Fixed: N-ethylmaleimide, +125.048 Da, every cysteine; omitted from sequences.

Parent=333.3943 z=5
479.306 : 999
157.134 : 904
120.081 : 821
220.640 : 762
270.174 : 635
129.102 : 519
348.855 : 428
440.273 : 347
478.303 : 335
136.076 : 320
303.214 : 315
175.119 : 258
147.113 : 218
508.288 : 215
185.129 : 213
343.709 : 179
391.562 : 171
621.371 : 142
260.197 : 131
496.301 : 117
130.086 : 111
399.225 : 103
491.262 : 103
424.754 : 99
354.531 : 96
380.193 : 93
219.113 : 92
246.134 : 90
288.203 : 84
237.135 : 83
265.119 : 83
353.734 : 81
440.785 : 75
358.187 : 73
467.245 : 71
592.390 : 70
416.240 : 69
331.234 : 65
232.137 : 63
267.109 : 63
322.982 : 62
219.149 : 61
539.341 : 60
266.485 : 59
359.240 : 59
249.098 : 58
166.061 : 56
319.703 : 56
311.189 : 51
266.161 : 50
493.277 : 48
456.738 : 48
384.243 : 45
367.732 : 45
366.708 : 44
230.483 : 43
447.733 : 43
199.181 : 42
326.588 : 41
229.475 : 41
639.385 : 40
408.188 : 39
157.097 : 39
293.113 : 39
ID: KLEHLINEFVHKR (confidence 99%)
Molecular formula: C76H123N23O19; Calculated mass: 1661.9366 Da; Precursor error: -0.9 ppm; Intensity explained: 44%; Bonds covered: 9 of 12; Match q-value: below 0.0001; Protein match: Dynein heavy chain, cytoplasmic (Dhc64C, P37276); Protein positions: 1796-1808; Taxon: Drosophila melanogaster; Measured neutral mass: 1661.935 Da; Order not fixed by the main ion series: K1-H4
Peak annotations: 120.081 is immonium F, 175.119 is y1, 220.640 is y3(2+), 229.475 is y5(3+), 237.135 is internal-VH, 246.134 is b4-NH3(2+), 249.098 is internal-EH-H2O, 266.161 is internal-HK, 267.109 is internal-EH, 270.174 is y4(2+), 303.214 is y2, 311.189 is b5(2+), 343.709 is y5(2+), 367.732 is b6(2+), 380.193 is internal-LEH, 399.225 is y6-H2O(2+), 416.240 is b7-NH3(2+), 424.754 is b7(2+), 440.273 is y3, 456.738 is y7-NH3(2+), 491.262 is b4-NH3, 493.277 is internal-LEHL, 508.288 is b4, 539.341 is y4, 621.371 is b5

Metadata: Sample origin: Drosophila melanogaster. Conditions of this sample: strain: S2R+; material: cells; genotype: control knockdown (lacZ dsRNA). For digestion, trypsin was used. The fragmentation method was HCD, and the measurements were made on Q Exactive Plus.